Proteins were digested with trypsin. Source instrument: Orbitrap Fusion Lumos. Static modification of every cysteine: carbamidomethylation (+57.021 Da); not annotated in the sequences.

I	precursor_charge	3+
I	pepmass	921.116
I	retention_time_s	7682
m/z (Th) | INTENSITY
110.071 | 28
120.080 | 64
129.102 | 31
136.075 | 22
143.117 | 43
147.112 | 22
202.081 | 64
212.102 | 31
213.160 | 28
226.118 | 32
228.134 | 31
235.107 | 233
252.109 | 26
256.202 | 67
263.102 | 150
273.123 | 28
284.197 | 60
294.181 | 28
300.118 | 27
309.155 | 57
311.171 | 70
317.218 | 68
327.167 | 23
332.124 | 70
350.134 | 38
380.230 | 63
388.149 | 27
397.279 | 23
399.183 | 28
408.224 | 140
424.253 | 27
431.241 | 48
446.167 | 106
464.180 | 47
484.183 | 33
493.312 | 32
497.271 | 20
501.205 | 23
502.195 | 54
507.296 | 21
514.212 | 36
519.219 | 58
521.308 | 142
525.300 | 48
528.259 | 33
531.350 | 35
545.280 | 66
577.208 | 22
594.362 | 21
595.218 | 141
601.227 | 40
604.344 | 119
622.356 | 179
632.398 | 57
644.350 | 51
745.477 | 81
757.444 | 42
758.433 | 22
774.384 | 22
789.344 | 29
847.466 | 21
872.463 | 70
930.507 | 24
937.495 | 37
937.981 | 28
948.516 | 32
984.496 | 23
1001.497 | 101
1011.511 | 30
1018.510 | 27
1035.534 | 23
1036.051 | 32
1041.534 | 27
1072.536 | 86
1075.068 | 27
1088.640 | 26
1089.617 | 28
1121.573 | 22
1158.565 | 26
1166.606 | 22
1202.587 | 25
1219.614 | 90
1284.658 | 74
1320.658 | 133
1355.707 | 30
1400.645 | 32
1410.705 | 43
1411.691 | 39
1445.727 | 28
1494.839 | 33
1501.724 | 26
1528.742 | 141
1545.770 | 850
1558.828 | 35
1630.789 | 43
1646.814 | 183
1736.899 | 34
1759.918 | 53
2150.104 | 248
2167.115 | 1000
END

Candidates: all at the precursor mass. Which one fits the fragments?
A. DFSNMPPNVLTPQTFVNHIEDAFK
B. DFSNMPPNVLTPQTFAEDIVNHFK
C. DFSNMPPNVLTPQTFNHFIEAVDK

DFSNMPPNVLTPQTFAEDIVNHFK, listed as B. Tally of matched b and y ions: 14 for A, 18 for B and 13 for C.

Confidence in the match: 0.99
Assignments: 147.112 y1; 294.181 y2; 431.241 y3; 545.280 y4; 644.350 y5; 872.463 y7; 1001.497 y8; 1072.536 y9; 1219.614 y10; 1320.658 y11; 1545.770 y13; 1646.814 y14; 1035.534 y18 2+; 2167.115 y19; 263.102 b2; 350.134 b3; 464.180 b4; 595.218 b5; 129.102 y1-H2O; 528.259 y4-NH3; 1202.587 y10-NH3; 1528.742 y13-NH3; 2150.104 y19-NH3; 332.124 b3-H2O; 446.167 b4-H2O; 577.208 b5-H2O; 235.107 a2; 202.081 int SN; 212.102 int PN; 213.160 int VL; 226.118 int PQ; 252.109 int NH; 309.155 int PPN; 311.171 int PNV; 327.167 int TPQ; 408.224 int PPNV; 424.253 int PNVL; 521.308 int PPNVL; 525.300 int PNVLT; 622.356 int PPNVLT; 110.071 imm H; 120.080 imm F